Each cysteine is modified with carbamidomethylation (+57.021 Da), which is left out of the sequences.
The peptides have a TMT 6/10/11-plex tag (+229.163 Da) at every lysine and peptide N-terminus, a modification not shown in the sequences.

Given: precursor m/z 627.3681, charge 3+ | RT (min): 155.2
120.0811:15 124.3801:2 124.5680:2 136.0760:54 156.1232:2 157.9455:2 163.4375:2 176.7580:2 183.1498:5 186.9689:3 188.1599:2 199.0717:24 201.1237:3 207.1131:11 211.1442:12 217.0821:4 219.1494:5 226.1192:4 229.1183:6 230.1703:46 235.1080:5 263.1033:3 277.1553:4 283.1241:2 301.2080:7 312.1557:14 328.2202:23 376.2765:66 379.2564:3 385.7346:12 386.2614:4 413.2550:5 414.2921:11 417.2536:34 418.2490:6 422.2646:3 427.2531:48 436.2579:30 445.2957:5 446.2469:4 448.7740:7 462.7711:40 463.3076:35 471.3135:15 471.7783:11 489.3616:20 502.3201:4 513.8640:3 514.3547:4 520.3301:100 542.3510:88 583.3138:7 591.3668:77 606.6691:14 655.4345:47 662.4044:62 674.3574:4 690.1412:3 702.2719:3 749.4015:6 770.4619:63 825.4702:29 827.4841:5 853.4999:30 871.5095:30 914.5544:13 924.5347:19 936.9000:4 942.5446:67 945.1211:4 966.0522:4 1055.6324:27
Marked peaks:
376.2765: y1
463.3076: y2
520.3301: y3
591.3668: y4
662.4044: y5
825.4702: y6
301.2080: b1
414.2921: b2
471.3135: b3
542.3510: b4
655.4345: b5
770.4619: b6
871.5095: b7
942.5446: b8
1055.6324: b9
445.2957: y2-H2O
502.3201: y3-H2O
853.4999: b7-H2O
924.5347: b8-H2O
514.3547: a4
914.5544: a8
199.0717: int. DT-H2O
201.1237: int. LD-CO
207.1131: int. YA-CO
217.0821: int. DT
229.1183: int. LD
235.1080: int. YA
277.1553: int. LY
136.0760: immonium Y
230.1703: cleaved tag
Leading candidate: ALGALDTALYAAGSK (prob. 0.99)
PTMs: only the fixed ones | Elemental formula: C79[13C]8H144N18[15N]2O25 | Monoisotopic mass: 1879.0821 Da | Error: +0.2 ppm | Bond coverage: 14 of 14 | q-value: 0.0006

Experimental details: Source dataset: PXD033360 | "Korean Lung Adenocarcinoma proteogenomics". Organism(s): Homo sapiens. Recorded for this sample: material: lung tissue; clinical group: never-smoker lung adenocarcinoma without EGFR or ALK alteration; extract: tryptic peptides, high-pH reversed-phase fraction, global proteome; fraction: 12. Protease used: trypsin. Instrument: Q Exactive; fragmentation: HCD.